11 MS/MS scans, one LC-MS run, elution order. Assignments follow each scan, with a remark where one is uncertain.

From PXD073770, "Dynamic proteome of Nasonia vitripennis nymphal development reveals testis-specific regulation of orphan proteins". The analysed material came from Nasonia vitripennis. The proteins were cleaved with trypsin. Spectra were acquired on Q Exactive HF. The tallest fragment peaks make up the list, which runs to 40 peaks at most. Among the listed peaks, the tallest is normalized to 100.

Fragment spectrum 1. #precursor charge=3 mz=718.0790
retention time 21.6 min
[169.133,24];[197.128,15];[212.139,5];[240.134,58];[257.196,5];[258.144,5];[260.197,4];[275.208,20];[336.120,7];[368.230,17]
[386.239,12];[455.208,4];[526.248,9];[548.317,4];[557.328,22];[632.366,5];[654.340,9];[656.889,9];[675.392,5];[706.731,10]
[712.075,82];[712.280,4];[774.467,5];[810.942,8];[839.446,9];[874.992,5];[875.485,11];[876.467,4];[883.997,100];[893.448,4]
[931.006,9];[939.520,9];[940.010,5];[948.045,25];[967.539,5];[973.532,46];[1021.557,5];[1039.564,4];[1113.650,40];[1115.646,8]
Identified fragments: -
Ranked matches: no confident match

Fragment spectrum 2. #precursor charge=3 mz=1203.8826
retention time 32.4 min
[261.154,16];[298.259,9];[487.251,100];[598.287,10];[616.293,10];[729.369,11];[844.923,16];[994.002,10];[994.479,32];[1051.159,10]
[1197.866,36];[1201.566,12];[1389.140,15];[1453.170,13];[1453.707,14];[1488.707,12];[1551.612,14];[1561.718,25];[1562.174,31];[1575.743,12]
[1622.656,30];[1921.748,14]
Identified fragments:
y(2) +NK: 261.154
y(4) +PE: 487.251
y(5) +E: 616.293
y(6) +I: 729.369
y(13): 1488.707
y(15)(2+) +SI: 844.923
y(18)(2+) +PSD: 994.479
y(26)(2+): 1389.140
y(28)(2+) +GA: 1453.170
y(31)(2+) +SSA: 1575.743
b(16): 1551.612
b(17) +A: 1622.656
b(20) +PSD: 1921.748
b(31)(2+): 1562.174
y(5)-H2O: 598.287
p-H2O(3+): 1197.866
Ranked matches:
1. SNEESSAGAASTDKSEAPSDSISNKN(deam)ESVIEPENK: 0.45
2. SNEESSAGAASTDKSEAPSDSISN(deam)KNESVIEPENK: 0.40
The fragments leave the site open.

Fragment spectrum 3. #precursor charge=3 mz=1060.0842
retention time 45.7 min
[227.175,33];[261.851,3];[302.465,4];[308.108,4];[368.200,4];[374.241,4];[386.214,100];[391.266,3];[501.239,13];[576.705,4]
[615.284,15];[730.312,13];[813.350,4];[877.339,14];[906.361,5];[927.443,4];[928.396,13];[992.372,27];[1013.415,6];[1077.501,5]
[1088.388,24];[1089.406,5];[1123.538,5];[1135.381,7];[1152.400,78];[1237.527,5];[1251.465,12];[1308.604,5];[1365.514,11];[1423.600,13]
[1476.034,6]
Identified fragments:
y(3) +PNR: 386.214
y(4) +D: 501.239
y(5) +N: 615.284
y(6) +D: 730.312
y(7) +M(ox): 877.339
y(8) +D: 992.372
y(9) +C(cam): 1152.400
y(9)(2+): 576.705
y(10) +V: 1251.465
y(11) +N: 1365.514
b(2) +LL: 227.175
b(3) +F: 374.241
b(9): 1077.501
b(10) +C(cam): 1237.527
b(12) +AD: 1423.600
b(16)(2+): 906.361
y(3)-H2O: 368.200
y(7)-CH4SO: 813.350
y(9)-NH3: 1135.381
internal FC(cam): 308.108
Ranked matches:
1. LLFC(cam)NGEKDC(cam)ADGSDENVC(cam)DM(ox)DNDPNR at M+2: 0.95
Elemental formula: C123H190N38O53S4; Intensity explained: 82%

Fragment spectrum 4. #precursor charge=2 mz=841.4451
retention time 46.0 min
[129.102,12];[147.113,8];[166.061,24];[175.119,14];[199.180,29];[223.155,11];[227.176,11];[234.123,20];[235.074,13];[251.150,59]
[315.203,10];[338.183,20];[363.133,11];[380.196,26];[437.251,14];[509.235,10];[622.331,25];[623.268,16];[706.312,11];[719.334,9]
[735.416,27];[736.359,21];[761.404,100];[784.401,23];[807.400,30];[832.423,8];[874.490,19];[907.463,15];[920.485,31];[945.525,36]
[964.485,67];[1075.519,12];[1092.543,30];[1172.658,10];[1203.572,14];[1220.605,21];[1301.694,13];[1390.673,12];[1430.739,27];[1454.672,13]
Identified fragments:
y(1) +K: 147.113
y(7): 761.404
y(8) +I: 874.490
y(9) +A: 945.525
y(11) +NI: 1172.658
y(12) +E: 1301.694
y(13) +E: 1430.739
y(14)(2+) +H: 784.401
b(2) +IH: 251.150
b(3) +E: 380.196
b(4) +E: 509.235
b(6) +NI: 736.359
b(7) +A: 807.400
b(8) +I: 920.485
y(1)-H2O: 129.102
b(6)-NH3: 719.334
a(2): 223.155
p-NH3(2+): 832.423
Ranked matches:
1. IHEENIAIPTSSIEK at M+1: 0.99
Elemental formula: C73H121N19O26; Intensity explained: 51%

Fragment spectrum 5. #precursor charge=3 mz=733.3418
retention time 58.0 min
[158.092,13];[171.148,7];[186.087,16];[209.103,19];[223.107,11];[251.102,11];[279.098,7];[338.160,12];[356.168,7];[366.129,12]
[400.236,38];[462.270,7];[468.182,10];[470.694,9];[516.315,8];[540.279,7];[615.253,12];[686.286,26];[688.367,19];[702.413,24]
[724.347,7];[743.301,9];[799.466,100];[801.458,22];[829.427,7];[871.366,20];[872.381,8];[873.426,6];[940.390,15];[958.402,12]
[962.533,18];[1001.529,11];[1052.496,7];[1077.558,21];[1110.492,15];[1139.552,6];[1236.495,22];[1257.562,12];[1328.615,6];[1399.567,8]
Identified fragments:
y(4): 516.315
y(6) +SV: 702.413
y(7) +P: 799.466
y(7)(2+): 400.236
y(8) +Y: 962.533
y(9) +D: 1077.558
b(4): 468.182
b(5) +F: 615.253
b(6) +A: 686.286
b(7) +G: 743.301
b(8) +Q: 871.366
b(9) +S: 958.402
b(11) +YD: 1236.495
b(12) +Y: 1399.567
b(9)-H2O: 940.390
b(9)-H2O(2+): 470.694
internal GQ-CO: 158.092
internal GQ: 186.087
internal SY-CO: 223.107
internal SY: 251.102
internal YD: 279.098
internal SYD: 366.129
internal PSVQQ: 540.279
Ranked matches:
1. N(deam)SHQFAGQSYDYPSVQQLK: 0.80
2. NSHQ(deam)FAGQSYDYPSVQQLK: 0.15
The fragments leave the site open.

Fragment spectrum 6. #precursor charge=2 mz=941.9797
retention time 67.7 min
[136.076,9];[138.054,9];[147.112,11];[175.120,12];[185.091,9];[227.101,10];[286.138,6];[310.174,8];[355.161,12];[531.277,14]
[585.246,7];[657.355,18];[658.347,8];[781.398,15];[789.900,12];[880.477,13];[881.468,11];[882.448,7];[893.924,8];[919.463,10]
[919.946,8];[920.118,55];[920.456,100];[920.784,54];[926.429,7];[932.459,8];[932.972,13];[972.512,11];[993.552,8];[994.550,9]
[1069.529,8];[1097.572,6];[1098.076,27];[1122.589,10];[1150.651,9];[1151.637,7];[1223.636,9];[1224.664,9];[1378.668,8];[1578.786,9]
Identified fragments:
y(1) +R: 175.120
y(6): 781.398
y(7) +V: 880.477
y(8) +I: 993.552
y(9) +E: 1122.589
y(10) +T: 1223.636
b(2)-H2O: 185.091
b(3)-H2O: 286.138
p-NH3(2+): 932.459
y(8) iso1: 994.550
Ranked matches:
1. TTTPEQTEIVQAM(ox)FLR at M+2: 0.85
2. TTTPEQ(deam)TEIVQAM(ox)FLR at M+1: 0.05
Either deamidation, or the instrument picked a heavier isotope.
Elemental formula: C81H133N21O28S; Intensity explained: 17%

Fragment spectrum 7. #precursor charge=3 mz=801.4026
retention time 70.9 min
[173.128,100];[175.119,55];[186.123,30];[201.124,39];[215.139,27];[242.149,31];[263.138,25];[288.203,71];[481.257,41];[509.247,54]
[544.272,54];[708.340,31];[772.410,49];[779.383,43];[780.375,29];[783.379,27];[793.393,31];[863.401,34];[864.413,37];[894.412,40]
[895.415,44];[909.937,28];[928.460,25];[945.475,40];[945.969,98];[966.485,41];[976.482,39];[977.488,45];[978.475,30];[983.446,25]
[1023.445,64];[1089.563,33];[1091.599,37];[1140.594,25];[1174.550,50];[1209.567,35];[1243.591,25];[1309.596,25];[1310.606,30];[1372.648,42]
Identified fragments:
y(10): 1091.599
y(17)(2+): 928.460
b(2) +SI: 201.124
a(2): 173.128
Ranked matches:
1. SIDETTQAMAFDGINFKGQSLK at M+1: 0.50

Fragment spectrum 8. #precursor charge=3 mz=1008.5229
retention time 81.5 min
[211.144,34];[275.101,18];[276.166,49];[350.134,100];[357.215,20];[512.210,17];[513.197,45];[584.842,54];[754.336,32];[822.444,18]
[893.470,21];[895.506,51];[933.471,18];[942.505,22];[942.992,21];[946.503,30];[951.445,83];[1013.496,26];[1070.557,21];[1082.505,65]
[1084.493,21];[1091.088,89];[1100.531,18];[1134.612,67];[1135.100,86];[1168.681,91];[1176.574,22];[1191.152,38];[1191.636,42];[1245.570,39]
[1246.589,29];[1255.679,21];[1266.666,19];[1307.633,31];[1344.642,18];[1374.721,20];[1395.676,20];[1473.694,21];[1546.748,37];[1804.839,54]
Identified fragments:
y(7): 895.506
y(10) +ENQ: 1266.666
y(11) +E: 1395.676
b(9): 1176.574
Ranked matches:
1. WQNDYDKLIKPLIEENQPAYILYR at M+1: 0.30
2. WQN(deam)DYDKLIKPLIEENQPAYILYR: 0.10

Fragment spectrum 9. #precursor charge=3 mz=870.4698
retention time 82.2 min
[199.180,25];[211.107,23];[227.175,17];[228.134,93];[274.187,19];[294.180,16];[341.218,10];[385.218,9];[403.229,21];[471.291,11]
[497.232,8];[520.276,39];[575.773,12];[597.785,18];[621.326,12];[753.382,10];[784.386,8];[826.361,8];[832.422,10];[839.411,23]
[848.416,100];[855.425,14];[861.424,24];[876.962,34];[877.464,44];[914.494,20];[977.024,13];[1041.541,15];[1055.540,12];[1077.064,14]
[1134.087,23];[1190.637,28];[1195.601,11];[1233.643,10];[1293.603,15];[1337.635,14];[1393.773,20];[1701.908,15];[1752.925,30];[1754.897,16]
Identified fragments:
y(2) +FK: 294.180
y(4) +PE: 520.276
y(5) +T: 621.326
y(6) +Y: 784.386
y(7) +A: 855.425
y(9) +SI: 1055.540
y(12) +PKL: 1393.773
y(15)(2+) +PDF: 876.962
y(17)(2+) +SL: 977.024
y(18)(2+) +E: 1041.541
y(19)(2+) +A: 1077.064
y(20)(2+) +N: 1134.087
b(2) +VQ: 228.134
b(3) +I: 341.218
b(2)-NH3: 211.107
y(15)(2+) iso1: 877.464
Ranked matches:
1. VQINAESLPDFPKLSIAYTPEFK at M+2: 0.99
Elemental formula: C122H187N27O36; Intensity explained: 45%

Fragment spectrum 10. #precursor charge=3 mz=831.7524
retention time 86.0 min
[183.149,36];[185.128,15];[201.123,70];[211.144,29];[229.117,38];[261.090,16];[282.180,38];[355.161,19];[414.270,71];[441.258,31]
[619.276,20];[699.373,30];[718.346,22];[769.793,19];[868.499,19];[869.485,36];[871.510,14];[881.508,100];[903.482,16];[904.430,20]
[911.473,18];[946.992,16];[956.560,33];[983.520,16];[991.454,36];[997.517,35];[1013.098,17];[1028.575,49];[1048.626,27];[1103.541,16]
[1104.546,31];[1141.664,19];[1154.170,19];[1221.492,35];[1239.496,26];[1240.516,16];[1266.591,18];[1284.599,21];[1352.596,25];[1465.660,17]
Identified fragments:
y(4): 414.270
y(8): 881.508
y(8)(2+): 441.258
y(9) +F: 1028.575
y(10) +I: 1141.664
b(2) +DI: 229.117
b(12): 1239.496
b(13) +I: 1352.596
b(12)-H2O: 1221.492
a(2): 201.123
internal LP-CO: 183.149
internal IA: 185.128
internal LP: 211.144
internal PEQ: 355.161
Ranked matches:
1. DIATNAENETASIIFPEQLPLGK plus a sodium ion in place of a proton (+21.982 Da), site not determined: 0.40

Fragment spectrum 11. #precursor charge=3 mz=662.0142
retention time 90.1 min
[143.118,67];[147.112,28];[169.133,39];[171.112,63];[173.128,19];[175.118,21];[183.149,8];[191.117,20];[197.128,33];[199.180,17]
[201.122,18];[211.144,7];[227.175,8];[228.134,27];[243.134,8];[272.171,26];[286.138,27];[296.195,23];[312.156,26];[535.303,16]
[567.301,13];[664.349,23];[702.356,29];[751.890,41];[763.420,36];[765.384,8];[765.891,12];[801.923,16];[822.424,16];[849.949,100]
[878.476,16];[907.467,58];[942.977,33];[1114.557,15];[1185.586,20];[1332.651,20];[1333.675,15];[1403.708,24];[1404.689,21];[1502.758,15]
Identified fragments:
y(1) +K: 147.112
y(5): 535.303
y(6) +E: 664.349
y(7) +V: 763.420
y(10) +E(na)TV: 1114.557
y(11) +A: 1185.586
y(12) +F: 1332.651
y(13) +A: 1403.708
y(13)(2+): 702.356
y(14) +V: 1502.758
y(14)(2+): 751.890
y(16)(2+) +PV: 849.949
y(17)(2+) +D: 907.467
y(18)(2+) +A: 942.977
b(2) +VA: 171.112
b(3) +D: 286.138
a(2): 143.118
internal PV-CO: 169.133
internal TV-CO: 173.128
internal PV: 197.128
internal TV: 201.122
internal PVV: 296.195
internal DPV: 312.156
Ranked matches:
1. VADPVVAFAETVVETSSLK + a sodium ion in place of a proton (+21.982 Da) (site open): 0.90